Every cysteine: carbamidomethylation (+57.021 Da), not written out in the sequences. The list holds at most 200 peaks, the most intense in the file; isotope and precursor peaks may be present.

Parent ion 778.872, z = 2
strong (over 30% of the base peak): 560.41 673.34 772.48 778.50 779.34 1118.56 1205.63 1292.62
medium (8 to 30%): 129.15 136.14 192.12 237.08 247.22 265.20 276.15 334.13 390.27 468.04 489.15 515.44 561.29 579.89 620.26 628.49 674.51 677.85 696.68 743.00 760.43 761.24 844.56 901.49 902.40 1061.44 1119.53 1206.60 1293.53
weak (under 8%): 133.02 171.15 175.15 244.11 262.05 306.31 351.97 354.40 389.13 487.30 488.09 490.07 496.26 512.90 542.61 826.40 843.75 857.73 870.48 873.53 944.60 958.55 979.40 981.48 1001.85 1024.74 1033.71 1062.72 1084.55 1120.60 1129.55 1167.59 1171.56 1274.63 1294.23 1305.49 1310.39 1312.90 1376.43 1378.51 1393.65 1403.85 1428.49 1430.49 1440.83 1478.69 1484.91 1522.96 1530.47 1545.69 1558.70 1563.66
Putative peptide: YTSSGCEVIAVNTR
Match confidence: 99%
Modified residues: only the fixed ones
Chemical formula: C64H105N19O24S
Matched intensity: 49%
Bond coverage: 13 of 13
Protein: Lysine-specific histone demethylase 1A (kdm1a, A0JMQ3)
Organism: Danio rerio
Stretches of unproven order: none
Marked peaks:
175.15 y1
237.08 a2
247.22 b2-H2O
265.20 b2
276.15 y2
334.13 b3-H2O
351.97 b3
390.27 y3
489.15 y4
490.07 y4 isotope
496.26 b5
560.41 y5
561.29 y5 isotope
673.34 y6
674.51 y6 isotope
772.48 y7
901.49 y8
902.40 y8 isotope
979.40 b9-H2O
1061.44 y9
1118.56 y10
1119.53 y10 isotope
1167.59 b11
1205.63 y11
1206.60 y11 isotope
1274.63 y12-H2O
1292.62 y12
1293.53 y12 isotope
1393.65 y13

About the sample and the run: The sample analysed here came from Danio rerio. The sample: material: extracellular vesicles. Proteins were subjected to digestion with trypsin. Acquisition details: instrument LTQ Orbitrap, fragmentation HCD. Fragment tolerance: 0.5 m/z.